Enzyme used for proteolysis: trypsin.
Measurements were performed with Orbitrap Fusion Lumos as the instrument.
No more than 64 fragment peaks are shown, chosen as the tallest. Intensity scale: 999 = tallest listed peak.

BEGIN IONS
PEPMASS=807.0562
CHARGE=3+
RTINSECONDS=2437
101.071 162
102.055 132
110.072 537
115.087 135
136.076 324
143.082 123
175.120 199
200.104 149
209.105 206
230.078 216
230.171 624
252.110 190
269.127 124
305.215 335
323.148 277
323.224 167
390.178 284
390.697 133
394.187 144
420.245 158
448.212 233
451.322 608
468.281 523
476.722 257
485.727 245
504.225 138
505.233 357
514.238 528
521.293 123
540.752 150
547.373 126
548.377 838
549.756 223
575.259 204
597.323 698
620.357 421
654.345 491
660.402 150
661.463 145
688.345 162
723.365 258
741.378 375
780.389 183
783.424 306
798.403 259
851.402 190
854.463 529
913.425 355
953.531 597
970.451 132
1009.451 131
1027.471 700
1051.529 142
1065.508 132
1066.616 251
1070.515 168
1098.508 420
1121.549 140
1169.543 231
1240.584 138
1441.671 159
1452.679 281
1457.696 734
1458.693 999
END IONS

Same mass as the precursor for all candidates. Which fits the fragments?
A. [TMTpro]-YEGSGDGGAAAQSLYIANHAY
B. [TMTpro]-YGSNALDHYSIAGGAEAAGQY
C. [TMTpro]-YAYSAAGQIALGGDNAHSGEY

The peptide is [TMTpro]-YEGSGDGGAAAQSLYIANHAY (A). Number of matched b and y ions: 17 for A, 1 for B and 1 for C.

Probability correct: 99%
What each peak is: y3+ +HAY 390.178, y4+ +N 504.225, y5+ +A 575.259, y6+ +I 688.345, y7+ +Y 851.402, y9+ +SL 1051.529, b1+ +[TMTpro]-Y 468.281, b2+ +E 597.323, b3+ +G 654.345, b4+ +S 741.378, b5+ +G 798.403, b6+ +D 913.425, b7+ +G 970.451, b8+ +G 1027.471, b9+ +A 1098.508, b10+ +A 1169.543, b11+ +A 1240.584, b4-H2O+ 723.365, b5-H2O+ 780.389, b8-H2O+ 1009.451, a9+ 1070.515, int(GAA) 200.104, int(GDG) 230.078, int(ANH) 323.148, int(ANHA) 394.187, imm. Q 101.071, imm. E 102.055, imm. H 110.072, imm. Y 136.076, intact tag 305.215